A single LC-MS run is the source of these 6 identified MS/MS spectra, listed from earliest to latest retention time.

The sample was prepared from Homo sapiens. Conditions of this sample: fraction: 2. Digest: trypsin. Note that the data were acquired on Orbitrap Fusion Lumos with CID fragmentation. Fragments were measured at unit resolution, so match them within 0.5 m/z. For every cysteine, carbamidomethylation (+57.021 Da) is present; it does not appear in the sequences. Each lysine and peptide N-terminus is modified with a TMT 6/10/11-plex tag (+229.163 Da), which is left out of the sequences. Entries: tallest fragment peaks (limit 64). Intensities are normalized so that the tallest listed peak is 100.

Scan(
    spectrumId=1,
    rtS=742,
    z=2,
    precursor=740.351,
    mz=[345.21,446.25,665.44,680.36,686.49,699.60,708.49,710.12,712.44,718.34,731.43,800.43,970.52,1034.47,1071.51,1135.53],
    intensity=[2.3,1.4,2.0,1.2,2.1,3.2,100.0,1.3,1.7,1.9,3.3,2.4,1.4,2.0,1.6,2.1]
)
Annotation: 680.36: y5; 1034.47: y8 +PQE; 1135.53: y9 +T; 345.21: b1 +D; 446.25: b2 +T; 800.43: b5 +PQE; 731.43: precursor-18^2
Peptide matches: {"DTPQEM(ox)EQTR": "90%"}
Modifications: oxidation on M6; Calculated monoisotopic mass: 1478.6874 Da; Source protein: Cullin-2 (CUL2, Q13617); Taxon: Homo sapiens; Stretches of unproven order: P3-E5, M6-R10

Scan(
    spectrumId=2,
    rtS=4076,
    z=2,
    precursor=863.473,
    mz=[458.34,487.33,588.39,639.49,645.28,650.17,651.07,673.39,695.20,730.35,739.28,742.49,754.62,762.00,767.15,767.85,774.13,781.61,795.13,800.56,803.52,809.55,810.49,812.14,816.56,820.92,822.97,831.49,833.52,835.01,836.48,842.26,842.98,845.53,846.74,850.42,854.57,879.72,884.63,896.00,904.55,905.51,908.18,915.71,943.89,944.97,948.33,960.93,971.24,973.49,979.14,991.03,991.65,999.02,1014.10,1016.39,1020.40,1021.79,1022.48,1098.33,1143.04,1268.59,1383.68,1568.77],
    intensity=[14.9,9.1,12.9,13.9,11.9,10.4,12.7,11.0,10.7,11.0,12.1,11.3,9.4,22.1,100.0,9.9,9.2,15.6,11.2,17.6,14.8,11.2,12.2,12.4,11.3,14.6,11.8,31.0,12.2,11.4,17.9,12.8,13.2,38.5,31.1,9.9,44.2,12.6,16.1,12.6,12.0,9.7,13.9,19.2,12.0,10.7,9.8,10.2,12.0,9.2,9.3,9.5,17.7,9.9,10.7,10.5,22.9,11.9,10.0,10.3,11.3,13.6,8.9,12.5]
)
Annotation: 803.52: y5; 904.55: y6 +T; 991.65: y7 +S; 1268.59: y9 +NY; 1383.68: y10 +D; 458.34: b2 +LD; 854.57: precursor-18^2
Peptide matches: {"LDNYSTQELGK": "90%"}
Modifications: only the fixed ones; Calculated monoisotopic mass: 1724.9351 Da; Source protein: 5'-nucleotidase (NT5E, P21589); Taxon: Homo sapiens; Stretches of unproven order: N3-Y4, Q7-K11

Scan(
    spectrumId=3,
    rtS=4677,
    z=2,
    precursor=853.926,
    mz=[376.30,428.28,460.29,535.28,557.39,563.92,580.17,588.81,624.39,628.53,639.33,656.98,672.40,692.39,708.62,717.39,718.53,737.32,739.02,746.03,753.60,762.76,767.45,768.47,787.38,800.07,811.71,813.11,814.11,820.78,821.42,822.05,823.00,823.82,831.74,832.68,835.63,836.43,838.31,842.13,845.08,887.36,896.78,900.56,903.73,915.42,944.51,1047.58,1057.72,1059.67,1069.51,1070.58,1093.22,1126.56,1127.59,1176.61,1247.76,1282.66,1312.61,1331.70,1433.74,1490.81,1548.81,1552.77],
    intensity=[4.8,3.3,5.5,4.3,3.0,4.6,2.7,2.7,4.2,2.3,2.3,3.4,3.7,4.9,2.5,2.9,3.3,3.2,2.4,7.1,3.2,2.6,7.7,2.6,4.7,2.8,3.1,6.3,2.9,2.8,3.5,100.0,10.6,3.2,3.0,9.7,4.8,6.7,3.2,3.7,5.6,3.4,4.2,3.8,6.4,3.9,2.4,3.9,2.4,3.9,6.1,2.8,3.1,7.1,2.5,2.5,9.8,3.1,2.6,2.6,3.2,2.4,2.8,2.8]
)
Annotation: 376.30: y1 +K; 900.56: y6; 1047.58: y7 +F; 1247.76: y9 +SL; 624.39: y9^2; 460.29: b2 +DD; 1331.70: b10; 845.08: precursor-18^2
Peptide matches: {"DDSLFGSCYGK": "90%"}
Modifications: only the fixed ones; Calculated monoisotopic mass: 1705.8387 Da; Source protein: Suppressor of cytokine signaling 6 (SOCS6, O14544); Taxon: Homo sapiens; Stretches of unproven order: D1-D2, S3-L4, G6-G10

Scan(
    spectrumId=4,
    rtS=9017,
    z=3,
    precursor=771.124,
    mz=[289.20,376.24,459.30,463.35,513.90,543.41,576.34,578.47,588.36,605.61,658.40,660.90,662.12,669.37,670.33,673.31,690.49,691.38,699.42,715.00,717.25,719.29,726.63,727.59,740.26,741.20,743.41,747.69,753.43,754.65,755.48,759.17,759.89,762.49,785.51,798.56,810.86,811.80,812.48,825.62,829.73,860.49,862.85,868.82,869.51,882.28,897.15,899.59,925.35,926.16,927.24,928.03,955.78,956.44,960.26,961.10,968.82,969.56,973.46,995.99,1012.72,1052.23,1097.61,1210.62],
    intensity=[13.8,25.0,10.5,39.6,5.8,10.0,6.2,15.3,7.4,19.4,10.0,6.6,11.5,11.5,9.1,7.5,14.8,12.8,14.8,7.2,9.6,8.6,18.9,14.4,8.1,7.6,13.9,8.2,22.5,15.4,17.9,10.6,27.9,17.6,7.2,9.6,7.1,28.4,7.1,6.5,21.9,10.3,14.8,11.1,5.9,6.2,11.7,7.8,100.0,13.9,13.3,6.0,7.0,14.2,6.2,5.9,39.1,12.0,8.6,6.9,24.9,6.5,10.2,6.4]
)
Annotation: 376.24: y1 +K; 463.35: y2 +S; 576.34: y3 +L; 690.49: y4 +N; 860.49: y6 +GI; 669.37: b4; 605.61: b9^2; 662.12: b10^2 +L; 726.63: b11^2 +E; 811.80: b13^2 +GI; 868.82: b14^2 +N; 925.35: b15^2 +L; 968.82: b16^2 +S; 785.51: y5-18
Peptide matches: {"VQIVDPSQILEGINLSK": "99%"}
Modifications: only the fixed ones; Calculated monoisotopic mass: 2310.3564 Da; Source protein: Pecanex-like protein 1 (PCNX1, Q96RV3); Taxon: Homo sapiens; Stretches of unproven order: V1-V4, D5-I9, G12-I13

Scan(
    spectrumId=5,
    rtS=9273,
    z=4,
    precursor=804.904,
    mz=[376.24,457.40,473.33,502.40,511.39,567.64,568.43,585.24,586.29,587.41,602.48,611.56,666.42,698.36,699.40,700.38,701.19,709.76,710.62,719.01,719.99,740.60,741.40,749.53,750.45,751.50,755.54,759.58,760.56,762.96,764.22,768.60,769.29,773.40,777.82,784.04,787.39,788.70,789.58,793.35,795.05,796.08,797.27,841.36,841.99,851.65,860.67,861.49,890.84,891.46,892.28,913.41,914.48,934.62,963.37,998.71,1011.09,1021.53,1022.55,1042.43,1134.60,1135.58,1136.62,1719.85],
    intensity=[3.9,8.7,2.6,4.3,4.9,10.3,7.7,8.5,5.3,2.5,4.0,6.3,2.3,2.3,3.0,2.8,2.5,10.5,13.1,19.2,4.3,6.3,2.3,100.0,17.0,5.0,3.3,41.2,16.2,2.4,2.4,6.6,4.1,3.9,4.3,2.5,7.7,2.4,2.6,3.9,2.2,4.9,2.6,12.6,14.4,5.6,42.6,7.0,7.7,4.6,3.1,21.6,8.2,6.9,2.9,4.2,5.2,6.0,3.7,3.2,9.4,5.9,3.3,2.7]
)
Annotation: 913.41: y8; 457.40: y8^2; 1042.43: y9 +E; 749.53: y13^2; 841.36: y15^2 +AL; 890.84: y16^2 +V; 934.62: y17^2 +S; 998.71: y18^2 +Q; 1021.53: b7; 1134.60: b8 +L; 719.01: b11^2 +SQS; 1719.85: b14 +VAL; 860.67: b14^2; 759.58: b12-18^2; 795.05: b13-18^2; 914.48: y8 13C; 1022.55: b7 13C; 1135.58: b8 13C
Peptide matches: {"ISMMDTLLSQSVALPPCTEPNFQGLTH": "90%"}
Modifications: only the fixed ones; Calculated monoisotopic mass: 3215.5868 Da; Source protein: Uncharacterized protein C1orf50 (C1orf50, Q9BV19); Taxon: Homo sapiens; Stretches of unproven order: I1-L7, A13-L14, P15-T18, P20-H27

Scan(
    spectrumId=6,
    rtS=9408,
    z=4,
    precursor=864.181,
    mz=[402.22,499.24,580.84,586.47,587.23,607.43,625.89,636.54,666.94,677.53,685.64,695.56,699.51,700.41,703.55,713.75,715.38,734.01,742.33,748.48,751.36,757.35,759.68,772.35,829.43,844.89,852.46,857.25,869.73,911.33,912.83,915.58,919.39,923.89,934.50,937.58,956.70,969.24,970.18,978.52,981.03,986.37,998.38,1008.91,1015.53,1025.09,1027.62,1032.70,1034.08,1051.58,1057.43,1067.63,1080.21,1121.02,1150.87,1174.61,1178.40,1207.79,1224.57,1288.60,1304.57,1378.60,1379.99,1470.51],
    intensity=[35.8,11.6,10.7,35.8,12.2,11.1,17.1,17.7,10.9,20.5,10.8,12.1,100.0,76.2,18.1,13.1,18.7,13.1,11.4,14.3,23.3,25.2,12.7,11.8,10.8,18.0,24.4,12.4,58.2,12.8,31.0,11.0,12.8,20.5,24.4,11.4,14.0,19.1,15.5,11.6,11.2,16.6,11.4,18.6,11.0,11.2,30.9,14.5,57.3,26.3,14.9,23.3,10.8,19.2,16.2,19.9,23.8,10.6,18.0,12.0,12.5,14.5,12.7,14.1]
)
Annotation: 402.22: y3 +VQR; 715.38: y6 +EAL; 1288.60: y11; 844.89: y15^2; 1150.87: y20^2; 1378.60: y24^2; 699.51: b5; 1304.57: b22^2; 829.43: y7-17; 586.47: y5 or b4; 1470.51: y26^2 or b25^2
Peptide matches: {"TLAALPDQDSFYDVTDALEQQGMEALVQR": "90%"}
Modifications: only the fixed ones; Calculated monoisotopic mass: 3452.6973 Da; Source protein: FH1/FH2 domain-containing protein 1 (FHOD1, Q9Y613); Taxon: Homo sapiens; Stretches of unproven order: T1-L5, P6-D9, S10-V14, T15-L18, E19-G22, E24-L26, V27-R29